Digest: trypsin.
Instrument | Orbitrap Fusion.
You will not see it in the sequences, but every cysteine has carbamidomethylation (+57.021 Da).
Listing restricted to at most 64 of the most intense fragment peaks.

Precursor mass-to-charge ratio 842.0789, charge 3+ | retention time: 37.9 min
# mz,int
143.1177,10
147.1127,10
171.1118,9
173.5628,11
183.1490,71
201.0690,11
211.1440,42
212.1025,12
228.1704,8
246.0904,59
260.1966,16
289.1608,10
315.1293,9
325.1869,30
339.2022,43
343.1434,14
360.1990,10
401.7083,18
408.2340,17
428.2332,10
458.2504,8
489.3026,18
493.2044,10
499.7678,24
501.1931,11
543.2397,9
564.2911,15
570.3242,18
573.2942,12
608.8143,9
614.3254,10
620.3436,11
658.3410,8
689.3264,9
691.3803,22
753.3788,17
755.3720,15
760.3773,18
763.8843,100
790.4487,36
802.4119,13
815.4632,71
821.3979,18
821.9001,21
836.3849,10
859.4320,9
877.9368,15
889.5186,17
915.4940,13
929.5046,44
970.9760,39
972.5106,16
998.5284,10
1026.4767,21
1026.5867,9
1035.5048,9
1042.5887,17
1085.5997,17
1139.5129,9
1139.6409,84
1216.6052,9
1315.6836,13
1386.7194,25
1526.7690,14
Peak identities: 147.11 = y1 +K | 260.20 = y2 +L | 489.30 = y4 +TQ | 620.34 = y5 +M | 691.38 = y6 +A | 790.45 = y7 +V | 889.52 = y8 +V | 658.34 = y12^2 | 1526.77 = y14 +PN | 763.88 = y14^2 | 821.40 = y15^2 +D | 877.94 = y16^2 +L | 970.98 = y18^2 +GE | 760.38 = y21^3 +PLQ | 246.09 = b2 +MN | 343.14 = b3 +P | 755.37 = y14-NH3^2 | 315.13 = int QGE | 325.19 = int NPL | 339.20 = int PLQ | 501.19 = int PNSSD | 821.90 = y15^2 isotope
Suggested sequence: MNPLQGELDPNSSDHVVAMTQLK (prob. 99%)
Mods: none
Molecular formula: C106H174N30O37S2
Theoretical neutral mass: 2523.2098 Da
Error: +2.0 ppm
Matched intensity: 41%
Bonds covered: 14 of 22
Observed mass: 2523.215 Da